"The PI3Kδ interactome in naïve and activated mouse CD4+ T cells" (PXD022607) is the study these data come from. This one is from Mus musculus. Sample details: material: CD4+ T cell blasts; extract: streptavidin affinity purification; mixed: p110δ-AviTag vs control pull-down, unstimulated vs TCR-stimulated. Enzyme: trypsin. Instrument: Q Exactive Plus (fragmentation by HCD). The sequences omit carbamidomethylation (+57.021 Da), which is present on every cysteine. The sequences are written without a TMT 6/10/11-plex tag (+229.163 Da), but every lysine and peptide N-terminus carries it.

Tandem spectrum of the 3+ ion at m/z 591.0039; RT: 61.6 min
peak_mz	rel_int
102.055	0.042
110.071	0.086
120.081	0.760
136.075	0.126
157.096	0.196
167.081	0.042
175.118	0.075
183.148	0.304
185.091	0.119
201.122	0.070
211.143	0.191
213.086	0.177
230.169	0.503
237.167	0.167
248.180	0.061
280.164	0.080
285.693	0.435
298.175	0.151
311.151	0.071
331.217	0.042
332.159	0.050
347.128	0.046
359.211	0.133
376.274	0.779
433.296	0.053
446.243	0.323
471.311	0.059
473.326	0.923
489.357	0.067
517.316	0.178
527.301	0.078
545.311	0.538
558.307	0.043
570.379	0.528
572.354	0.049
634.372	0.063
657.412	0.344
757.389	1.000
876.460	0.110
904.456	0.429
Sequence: ESVPDFPLSPPK 0.99
Mods: only the fixed ones
Elemental formula: C77[13C]8H133N15[15N]2O23
Error: -4.0 ppm
Share of listed intensity explained: 91%
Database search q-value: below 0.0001
Peak assignments: 376.274 y1 | 473.326 y2 | 237.167 y2²⁺ | 570.379 y3 | 285.693 y3²⁺ | 657.412 y4 | 359.211 b1 | 446.243 b2 | 545.311 b3 | 757.389 b5 | 904.456 b6 | 527.301 b3-H2O | 331.217 a1 | 517.316 a3 | 876.460 a6 | 157.096 int SP-CO | 167.081 int SP-H2O | 183.148 int PL-CO | 185.091 int SP | 201.122 int LS | 211.143 int PL | 213.086 int PD | 280.164 int PLS-H2O | 298.175 int PLS | 102.055 E immonium | 120.081 F immonium | 230.169 cleaved tag